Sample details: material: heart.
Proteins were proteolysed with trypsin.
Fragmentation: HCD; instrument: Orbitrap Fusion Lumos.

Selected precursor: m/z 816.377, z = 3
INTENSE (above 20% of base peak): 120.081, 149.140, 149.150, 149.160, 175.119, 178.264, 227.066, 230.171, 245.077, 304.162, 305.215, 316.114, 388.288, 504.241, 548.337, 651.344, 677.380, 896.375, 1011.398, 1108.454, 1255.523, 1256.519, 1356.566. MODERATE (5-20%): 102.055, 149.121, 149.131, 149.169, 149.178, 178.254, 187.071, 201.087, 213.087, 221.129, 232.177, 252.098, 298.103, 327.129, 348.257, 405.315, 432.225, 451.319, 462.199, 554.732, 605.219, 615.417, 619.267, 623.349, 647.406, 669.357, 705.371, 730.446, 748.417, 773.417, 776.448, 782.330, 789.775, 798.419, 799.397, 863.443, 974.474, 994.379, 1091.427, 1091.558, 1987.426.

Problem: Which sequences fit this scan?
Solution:
1) EDAEDK(tmtpro)VTFPDNYDAEER	0.99

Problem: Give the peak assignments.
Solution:
| m/z | ion |
|---|---|
| 102.06 | a1 |
| 120.08 | imm. F |
| 175.12 | y1 |
| 187.07 | DA internal |
| 201.09 | AE internal |
| 213.09 | PD internal |
| 227.07 | b2-H2O |
| 245.08 | b2 |
| 298.10 | b3-H2O |
| 304.16 | y2 |
| 305.22 | whole tag |
| 316.11 | b3 |
| 327.13 | PDN internal |
| 504.24 | y4 |
| 548.34 | DK(tmtpro) internal |
| 554.73 | y9 2+ |
| 605.22 | PDNYD internal |
| 619.27 | y5 |
| 647.41 | DK(tmtpro)V internal |
| 677.38 | EDK(tmtpro) internal |
| 748.42 | AEDK(tmtpro) internal |
| 776.45 | EDK(tmtpro)V internal |
| 782.33 | y6 |
| 896.38 | y7 |
| 974.47 | b6-H2O |
| 994.38 | y8-NH3 |
| 1011.40 | y8 |
| 1091.43 | y9-NH3 |
| 1091.56 | b7 |
| 1108.45 | y9 |
| 1255.52 | y10 |
| 1256.52 | y10 isotope |
| 1356.57 | y11 |

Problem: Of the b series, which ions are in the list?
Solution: b2, b3 and b7.

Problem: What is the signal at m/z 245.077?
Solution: You are looking at b2 at m/z 245.077, which corresponds to the first 2 residues (ED), charge 1+.

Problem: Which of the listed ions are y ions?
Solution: y1, y2, y4, y5, y6, y7, y8, y9, y10 and y11.